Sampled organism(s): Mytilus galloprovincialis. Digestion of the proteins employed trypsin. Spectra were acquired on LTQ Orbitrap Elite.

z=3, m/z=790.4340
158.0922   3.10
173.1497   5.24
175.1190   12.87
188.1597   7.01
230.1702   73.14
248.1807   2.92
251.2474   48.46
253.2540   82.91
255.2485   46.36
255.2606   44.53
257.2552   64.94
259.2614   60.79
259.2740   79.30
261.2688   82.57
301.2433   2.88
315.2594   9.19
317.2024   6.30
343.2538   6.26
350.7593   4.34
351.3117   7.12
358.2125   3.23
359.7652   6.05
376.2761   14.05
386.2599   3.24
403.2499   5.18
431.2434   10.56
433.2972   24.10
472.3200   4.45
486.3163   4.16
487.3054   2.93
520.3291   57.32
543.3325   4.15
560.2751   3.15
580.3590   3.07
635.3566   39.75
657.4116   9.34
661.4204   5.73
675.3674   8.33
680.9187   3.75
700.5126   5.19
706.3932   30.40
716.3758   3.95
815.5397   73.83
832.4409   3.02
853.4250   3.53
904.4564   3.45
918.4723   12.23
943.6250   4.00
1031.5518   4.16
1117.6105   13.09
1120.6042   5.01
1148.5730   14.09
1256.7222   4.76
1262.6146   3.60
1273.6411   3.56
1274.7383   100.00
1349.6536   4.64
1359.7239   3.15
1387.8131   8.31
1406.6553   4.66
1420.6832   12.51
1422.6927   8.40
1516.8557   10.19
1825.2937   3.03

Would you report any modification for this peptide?
Yes - a TMT 6/10/11-plex tag on the N-terminus, a TMT 6/10/11-plex tag on K2, deamidation on N3, oxidation on M11, deamidation on N13 and a TMT 6/10/11-plex tag on K16.

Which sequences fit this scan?
1. [TMT6plex]-IK[TMT6plex]N[Deamidated]GVSTDIEM[Oxidation]AN[Deamidated]SGK[TMT6plex] - 99%

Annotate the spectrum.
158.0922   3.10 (none)
173.1497   5.24 (none)
175.1190   12.87 (none)
188.1597   7.01 (none)
230.1702   73.14 (intact tag)
248.1807   2.92 (none)
251.2474   48.46 (none)
253.2540   82.91 (none)
255.2485   46.36 (none)
255.2606   44.53 (none)
257.2552   64.94 (none)
259.2614   60.79 (none)
259.2740   79.30 (none)
261.2688   82.57 (none)
301.2433   2.88 (none)
315.2594   9.19 (a1)
317.2024   6.30 (none)
343.2538   6.26 (b1)
350.7593   4.34 (b2++)
351.3117   7.12 (none)
358.2125   3.23 (none)
359.7652   6.05 (none)
376.2761   14.05 (y1)
386.2599   3.24 (none)
403.2499   5.18 (none)
431.2434   10.56 (none)
433.2972   24.10 (y2)
472.3200   4.45 (none)
486.3163   4.16 (b5++)
487.3054   2.93 (none)
520.3291   57.32 (y3)
543.3325   4.15 (none)
560.2751   3.15 (none)
580.3590   3.07 (b7++)
635.3566   39.75 (y4)
657.4116   9.34 (none)
661.4204   5.73 (none)
675.3674   8.33 (none)
680.9187   3.75 (none)
700.5126   5.19 (b2)
706.3932   30.40 (y5)
716.3758   3.95 (none)
815.5397   73.83 (b3)
832.4409   3.02 (none)
853.4250   3.53 (y6)
904.4564   3.45 (none)
918.4723   12.23 (y7-CH4SO)
943.6250   4.00 (none)
1031.5518   4.16 (y8-CH4SO)
1117.6105   13.09 (none)
1120.6042   5.01 (none)
1148.5730   14.09 (none)
1256.7222   4.76 (b8-H2O)
1262.6146   3.60 (none)
1273.6411   3.56 (none)
1274.7383   100.00 (b8)
1349.6536   4.64 (none)
1359.7239   3.15 (none)
1387.8131   8.31 (b9)
1406.6553   4.66 (none)
1420.6832   12.51 (none)
1422.6927   8.40 (none)
1516.8557   10.19 (b10)
1825.2937   3.03 (none)